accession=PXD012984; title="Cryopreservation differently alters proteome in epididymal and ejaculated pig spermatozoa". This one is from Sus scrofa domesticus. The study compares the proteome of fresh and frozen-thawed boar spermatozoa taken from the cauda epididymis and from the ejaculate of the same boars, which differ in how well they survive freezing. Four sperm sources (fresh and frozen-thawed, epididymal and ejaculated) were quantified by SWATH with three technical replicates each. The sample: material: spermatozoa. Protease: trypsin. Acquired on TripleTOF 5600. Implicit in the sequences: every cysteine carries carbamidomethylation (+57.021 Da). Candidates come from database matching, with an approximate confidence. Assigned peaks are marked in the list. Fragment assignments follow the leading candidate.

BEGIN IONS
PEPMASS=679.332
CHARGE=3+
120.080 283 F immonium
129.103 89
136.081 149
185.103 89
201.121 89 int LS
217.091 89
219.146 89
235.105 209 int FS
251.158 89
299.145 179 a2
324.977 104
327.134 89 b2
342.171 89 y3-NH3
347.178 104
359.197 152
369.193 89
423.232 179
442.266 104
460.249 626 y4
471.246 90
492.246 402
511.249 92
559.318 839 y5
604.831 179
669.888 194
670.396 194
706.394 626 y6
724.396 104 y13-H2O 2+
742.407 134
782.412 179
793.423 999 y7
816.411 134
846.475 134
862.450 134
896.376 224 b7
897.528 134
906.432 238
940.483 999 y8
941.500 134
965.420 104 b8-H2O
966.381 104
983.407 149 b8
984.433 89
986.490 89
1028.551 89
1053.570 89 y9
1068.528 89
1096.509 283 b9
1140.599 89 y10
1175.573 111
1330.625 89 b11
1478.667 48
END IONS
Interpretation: YYM[+15.9949]PPDLSLFSFVTSPR
ID confidence: 0.99
Alternative assignments: none found
PTMs: oxidation on M3
Calculated monoisotopic mass: 2034.9761 Da
Matched intensity: 59%
Backbone bonds with an ion: 8 of 16
Stretches of unproven order: M3-L7, T14-R17